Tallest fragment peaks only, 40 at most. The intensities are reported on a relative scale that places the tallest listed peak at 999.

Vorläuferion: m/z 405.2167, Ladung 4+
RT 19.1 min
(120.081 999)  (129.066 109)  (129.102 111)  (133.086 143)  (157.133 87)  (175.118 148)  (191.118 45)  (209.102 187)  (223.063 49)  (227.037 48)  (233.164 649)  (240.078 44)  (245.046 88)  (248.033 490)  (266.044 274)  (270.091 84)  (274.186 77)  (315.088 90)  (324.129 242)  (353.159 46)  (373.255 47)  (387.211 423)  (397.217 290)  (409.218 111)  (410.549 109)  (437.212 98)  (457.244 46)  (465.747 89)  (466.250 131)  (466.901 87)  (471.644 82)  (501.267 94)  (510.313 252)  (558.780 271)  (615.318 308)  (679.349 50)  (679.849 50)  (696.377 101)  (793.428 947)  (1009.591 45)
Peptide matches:
* FIGALDAHPADHVVR | secure
Chemical formula: C73H112N22O20
Precursor error: -2.9 ppm
Bonds covered: 11 of 14
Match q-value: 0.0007
Source protein: SpsF-related cytidylyltransferase (CCNA_02946, A0A0H3CBW8)
Location: 81-95
Measured neutral mass: 1616.838 Da
Annotated peaks: 120.08 (immonium F) | 129.07 (internal GA) | 175.12 (y1) | 209.10 (internal AH) | 233.16 (a2) | 274.19 (y2) | 324.13 (internal DAH) | 373.26 (y3) | 397.22 (y7^2+) | 410.55 (y11^3+) | 437.21 (internal LDAH) | 465.75 (y8^2+) | 501.27 (y9^2+) | 510.31 (y4) | 558.78 (y10^2+) | 615.32 (y11^2+) | 679.35 (y13^2+) | 679.85 (y13^2+ isotope) | 696.38 (y6) | 793.43 (y7)

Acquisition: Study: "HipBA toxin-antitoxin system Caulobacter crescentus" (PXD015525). Organism(s): Caulobacter vibrioides NA1000. The study examines three hipBA toxin-antitoxin modules in Caulobacter crescentus and their role in antibiotic persistence and phosphorylation of aminoacyl-tRNA synthetases. These runs are an initial phosphoproteome of unstressed wild-type NA1000 in exponential growth, analysed as strong cation exchange fractions enriched for phosphopeptides. Cells lysed by pressure disruption, TCA/acetone protein precipitation, Lys-C/trypsin digestion, SCX fractionation, Fe-IMAC phosphopeptide enrichment; nano-LC C18 reversed phase, Q Exactive data-dependent MS/MS, positive mode. Conditions of this sample: strain: NA1000; material: cells; genotype: wild type; time: exponential phase; medium: PYE; extract: SCX fraction, IMAC phosphopeptide enrichment. The protease used was trypsin. The fragmentation method was HCD, and the measurements were made on Q Exactive.